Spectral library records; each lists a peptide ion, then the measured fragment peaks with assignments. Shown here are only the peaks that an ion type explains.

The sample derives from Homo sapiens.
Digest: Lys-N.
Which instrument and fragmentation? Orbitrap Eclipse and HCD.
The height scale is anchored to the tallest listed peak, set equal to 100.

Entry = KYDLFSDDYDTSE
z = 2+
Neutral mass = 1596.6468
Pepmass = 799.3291
Mass  Relative  ion
120.081  44  imm(F)
130.050  20  y1-H2O+
136.075  90  imm(Y)
148.060  67  y1+
217.082  36  y2-H2O+
235.092  100  y2+
407.194  18  b3+
520.276  16  b4+
639.346  11  a5+
667.344  28  b5+
754.383  17  b6+
869.400  12  b7+
984.420  47  b8+
1147.494  17  b9+
1262.514  55  b10+
1345.573  15  b11-H2O+
1363.559  12  b11+
Estimated probability: 99%

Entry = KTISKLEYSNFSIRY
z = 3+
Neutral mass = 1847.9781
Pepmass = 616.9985
Mass  Relative  ion
120.081  100  imm(F)
136.075  78  imm(Y)
538.301  37  y4+
685.368  36  y5+
710.378  15  y11++
799.414  34  y6+
801.408  23  y13-H2O++
852.432  15  y14-NH3++
886.443  46  y7+
945.525  21  b8-H2O+
1049.502  33  y8+
1178.559  31  y9+
1291.629  30  y10+
Estimated probability: 99%

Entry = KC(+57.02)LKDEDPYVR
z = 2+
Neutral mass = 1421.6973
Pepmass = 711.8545
Mass  Relative  ion
175.117  13  y1+
534.302  100  y4+
647.809  34  y10++
889.403  22  b7+
893.407  24  y7+
1021.485  22  y8+
1294.611  19  y10+
Estimated probability: 99%